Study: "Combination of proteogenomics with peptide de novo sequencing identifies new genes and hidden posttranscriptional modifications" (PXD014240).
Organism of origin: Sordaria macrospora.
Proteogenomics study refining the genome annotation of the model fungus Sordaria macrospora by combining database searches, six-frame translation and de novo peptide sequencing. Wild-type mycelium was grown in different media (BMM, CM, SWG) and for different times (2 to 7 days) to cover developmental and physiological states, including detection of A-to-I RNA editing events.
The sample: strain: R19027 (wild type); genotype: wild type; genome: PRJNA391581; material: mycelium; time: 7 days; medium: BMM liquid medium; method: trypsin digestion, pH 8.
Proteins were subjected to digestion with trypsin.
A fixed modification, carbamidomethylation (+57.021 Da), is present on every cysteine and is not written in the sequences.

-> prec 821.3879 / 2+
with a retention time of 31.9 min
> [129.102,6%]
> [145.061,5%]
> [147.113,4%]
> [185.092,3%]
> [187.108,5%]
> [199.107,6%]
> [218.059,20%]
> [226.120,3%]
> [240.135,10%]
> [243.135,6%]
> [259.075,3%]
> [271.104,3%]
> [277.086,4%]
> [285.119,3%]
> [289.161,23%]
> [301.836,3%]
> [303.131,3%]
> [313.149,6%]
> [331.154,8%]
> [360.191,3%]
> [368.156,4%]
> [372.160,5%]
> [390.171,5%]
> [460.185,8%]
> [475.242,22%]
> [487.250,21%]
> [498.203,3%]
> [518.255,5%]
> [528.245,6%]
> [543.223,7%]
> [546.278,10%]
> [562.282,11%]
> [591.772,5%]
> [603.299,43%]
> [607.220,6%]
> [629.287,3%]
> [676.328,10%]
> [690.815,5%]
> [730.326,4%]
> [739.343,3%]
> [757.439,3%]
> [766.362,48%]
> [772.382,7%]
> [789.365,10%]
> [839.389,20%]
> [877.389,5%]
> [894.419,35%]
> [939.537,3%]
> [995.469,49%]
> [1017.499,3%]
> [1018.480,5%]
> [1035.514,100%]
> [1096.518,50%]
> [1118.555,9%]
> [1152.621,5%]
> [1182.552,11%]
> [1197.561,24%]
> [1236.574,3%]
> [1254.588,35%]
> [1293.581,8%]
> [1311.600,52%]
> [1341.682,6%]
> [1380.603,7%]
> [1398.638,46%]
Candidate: SGVSGGTTTQYGAWGRG - 0.99
Formula: C69H104N22O25
Calculated mass: 1640.7543 Da
Intensity explained: 57%
Bonds covered: 13 of 16
Protein: CNH domain-containing protein (SMACR_02300, A0A8S9A1D7)
Position in protein: 1138-1154
Organism: Sordaria macrospora
Observed mass: 1640.761 Da
Stretches of unproven order: S1-G2, G15-G17
Marked peaks: {"145.061": "b2", "187.108": "internal VS", "226.120": "b3-H2O", "289.161": "y3", "303.131": "internal SGGT", "313.149": "b4-H2O", "475.242": "y4", "528.245": "b7-H2O", "546.278": "y5", "603.299": "y6", "629.287": "b8-H2O", "690.815": "y14-H2O++", "766.362": "y7", "877.389": "y8-NH3", "894.419": "y8", "995.469": "y9", "1096.518": "y10", "1197.561": "y11", "1236.574": "y12-H2O", "1254.588": "y12", "1293.581": "y13-H2O", "1311.600": "y13", "1398.638": "y14"}